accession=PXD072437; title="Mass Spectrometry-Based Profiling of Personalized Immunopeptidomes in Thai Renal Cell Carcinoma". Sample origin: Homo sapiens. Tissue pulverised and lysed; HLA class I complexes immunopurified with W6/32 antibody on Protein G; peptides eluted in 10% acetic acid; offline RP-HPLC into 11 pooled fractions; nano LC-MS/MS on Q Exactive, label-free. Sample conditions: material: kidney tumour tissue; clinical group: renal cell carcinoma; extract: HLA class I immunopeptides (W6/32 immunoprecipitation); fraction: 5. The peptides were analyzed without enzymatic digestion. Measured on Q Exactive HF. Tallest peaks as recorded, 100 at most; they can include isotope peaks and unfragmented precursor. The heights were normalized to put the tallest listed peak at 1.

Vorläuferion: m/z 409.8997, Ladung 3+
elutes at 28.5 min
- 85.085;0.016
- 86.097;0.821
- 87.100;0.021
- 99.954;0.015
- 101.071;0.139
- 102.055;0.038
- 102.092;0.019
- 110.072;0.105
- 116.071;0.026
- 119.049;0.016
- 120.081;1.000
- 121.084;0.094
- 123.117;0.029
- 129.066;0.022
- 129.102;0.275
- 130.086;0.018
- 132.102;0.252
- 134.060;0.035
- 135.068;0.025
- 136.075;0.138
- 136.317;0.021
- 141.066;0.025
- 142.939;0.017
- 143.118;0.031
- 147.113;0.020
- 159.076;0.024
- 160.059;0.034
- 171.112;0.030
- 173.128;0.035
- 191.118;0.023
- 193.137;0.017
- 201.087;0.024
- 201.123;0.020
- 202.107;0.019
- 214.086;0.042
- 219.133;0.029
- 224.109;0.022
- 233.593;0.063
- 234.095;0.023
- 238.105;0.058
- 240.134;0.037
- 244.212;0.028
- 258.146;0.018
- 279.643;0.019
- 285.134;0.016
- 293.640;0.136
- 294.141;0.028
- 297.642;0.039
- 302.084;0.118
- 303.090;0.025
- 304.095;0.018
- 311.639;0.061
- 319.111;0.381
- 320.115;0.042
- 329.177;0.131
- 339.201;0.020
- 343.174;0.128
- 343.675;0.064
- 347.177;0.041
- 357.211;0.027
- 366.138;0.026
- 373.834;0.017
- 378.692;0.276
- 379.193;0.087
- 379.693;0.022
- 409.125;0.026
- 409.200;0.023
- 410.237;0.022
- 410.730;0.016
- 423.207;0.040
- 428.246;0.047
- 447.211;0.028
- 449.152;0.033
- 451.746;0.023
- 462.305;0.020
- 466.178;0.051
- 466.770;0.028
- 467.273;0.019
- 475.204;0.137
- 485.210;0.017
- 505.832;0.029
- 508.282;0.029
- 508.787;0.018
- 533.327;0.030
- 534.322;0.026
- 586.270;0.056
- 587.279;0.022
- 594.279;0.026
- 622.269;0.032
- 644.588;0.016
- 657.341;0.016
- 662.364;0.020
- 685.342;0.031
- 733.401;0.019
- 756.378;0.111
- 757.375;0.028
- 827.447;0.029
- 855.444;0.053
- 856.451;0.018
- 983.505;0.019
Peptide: REHYVAVQLL, probability 0.99
Chemical formula: C56H90N16O15
Calculated mass: 1226.6772 Da
Precursor mass error: +0.1 ppm
Share of listed intensity explained: 40%
Protein: A-kinase anchor protein 9 (AKAP9, Q99996)
Protein positions: 2855-2864
Taxon: Homo sapiens
Marked peaks:
m/z 132.10: y1
m/z 423.21: b3
m/z 586.27: b4
m/z 293.64: b4 2+
m/z 685.34: b5
m/z 343.17: b5 2+
m/z 756.38: b6
m/z 378.69: b6 2+
m/z 855.44: b7
m/z 983.51: b8
m/z 135.07: b2-NH3 2+
m/z 827.45: a7
m/z 86.10: L/I immonium
m/z 101.07: Q immonium
m/z 102.06: E immonium
m/z 110.07: H immonium
m/z 136.08: Y immonium
m/z 87.10: L/I immonium 13C
m/z 294.14: b4 2+ 13C
m/z 343.68: b5 2+ 13C
m/z 379.19: b6 2+ 13C
m/z 379.69: b6 2+ 13C2
m/z 757.38: b6 13C
m/z 856.45: b7 13C